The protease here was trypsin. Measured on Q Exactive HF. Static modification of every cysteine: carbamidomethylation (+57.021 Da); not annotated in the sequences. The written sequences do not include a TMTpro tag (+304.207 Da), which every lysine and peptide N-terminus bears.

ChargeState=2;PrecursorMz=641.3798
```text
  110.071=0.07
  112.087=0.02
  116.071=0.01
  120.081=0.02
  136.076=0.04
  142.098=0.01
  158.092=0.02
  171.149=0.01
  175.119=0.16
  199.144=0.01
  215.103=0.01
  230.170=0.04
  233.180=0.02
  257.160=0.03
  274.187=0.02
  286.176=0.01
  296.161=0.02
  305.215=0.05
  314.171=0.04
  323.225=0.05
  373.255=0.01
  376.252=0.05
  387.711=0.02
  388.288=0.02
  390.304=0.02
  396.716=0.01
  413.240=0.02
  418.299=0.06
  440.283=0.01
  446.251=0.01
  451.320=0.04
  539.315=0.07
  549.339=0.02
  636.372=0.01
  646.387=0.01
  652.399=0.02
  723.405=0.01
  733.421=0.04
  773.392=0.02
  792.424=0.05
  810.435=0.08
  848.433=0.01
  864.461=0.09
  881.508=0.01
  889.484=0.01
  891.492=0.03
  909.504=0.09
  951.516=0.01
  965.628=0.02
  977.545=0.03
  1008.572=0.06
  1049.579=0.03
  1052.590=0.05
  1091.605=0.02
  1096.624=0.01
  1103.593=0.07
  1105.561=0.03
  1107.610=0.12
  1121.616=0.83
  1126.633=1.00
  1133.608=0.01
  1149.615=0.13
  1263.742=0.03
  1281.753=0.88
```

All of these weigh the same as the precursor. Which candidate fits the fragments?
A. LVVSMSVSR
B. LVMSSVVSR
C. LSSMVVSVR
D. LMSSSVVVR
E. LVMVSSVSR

LMSSSVVVR, candidate D. Matched ions (b and y): 3 for A, 3 for B, 6 for C, 13 for D and 3 for E.

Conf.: high
Annotated peaks:
112.09	imm(R-NH3)
158.09	y(1)-NH3
175.12	y(1)
257.16	y(2)-NH3
274.19	y(2)
305.22	whole tag
373.26	y(3)
390.30	a(1)
418.30	b(1)
549.34	b(2)
636.37	b(3)
646.39	y(6)
723.41	b(4)
733.42	y(7)
792.42	b(5)-H2O
810.44	b(5)
864.46	y(8)
881.51	a(6)
891.49	b(6)-H2O
909.50	b(6)
1008.57	b(7)
1281.75	precursor